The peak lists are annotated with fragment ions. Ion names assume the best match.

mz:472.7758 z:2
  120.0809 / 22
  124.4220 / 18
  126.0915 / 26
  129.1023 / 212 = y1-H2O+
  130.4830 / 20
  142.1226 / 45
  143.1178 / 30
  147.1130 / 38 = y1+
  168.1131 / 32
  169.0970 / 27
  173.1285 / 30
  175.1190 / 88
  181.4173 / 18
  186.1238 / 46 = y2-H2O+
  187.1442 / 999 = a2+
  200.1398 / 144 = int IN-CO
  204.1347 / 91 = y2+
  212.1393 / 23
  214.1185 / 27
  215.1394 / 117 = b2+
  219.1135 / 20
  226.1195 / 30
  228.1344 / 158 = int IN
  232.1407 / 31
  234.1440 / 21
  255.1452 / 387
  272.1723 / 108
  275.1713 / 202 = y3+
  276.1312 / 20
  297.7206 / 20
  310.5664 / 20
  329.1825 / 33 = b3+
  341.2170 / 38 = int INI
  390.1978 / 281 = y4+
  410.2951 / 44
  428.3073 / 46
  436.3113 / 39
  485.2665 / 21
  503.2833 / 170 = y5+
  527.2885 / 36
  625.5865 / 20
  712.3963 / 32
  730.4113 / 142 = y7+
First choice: TINILN(+0.98)AGK
Posterior probability: 0.99
Could also be: none close
Chemical formula: C41H73N11O14
Calculated monoisotopic mass: 943.5338 Da
Intensity explained: 67%
Cleavages seen: 7 of 8
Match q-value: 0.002
Source protein: Heat shock protein 101 (PF3D7_1116800, Q8IIJ8)
Observed mass: 943.537 Da
Order not fixed by the main ion series: T1-I2

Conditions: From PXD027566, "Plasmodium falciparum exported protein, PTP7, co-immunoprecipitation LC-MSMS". Species sampled: Plasmodium falciparum 3D7. Conditions of this sample: material: infected red blood cells, mid-trophozoite stage; genotype: PTP7-GFP endogenous tag; treatment: GFP-Trap pull-down of PTP7-GFP; time: mid-trophozoite stage; medium: RPMI 1640 with human serum and AlbuMAX II, human red blood cells; extract: co-immunoprecipitation eluate (GFP-Trap). The proteins were cleaved with trypsin. MS used: Q Exactive HF.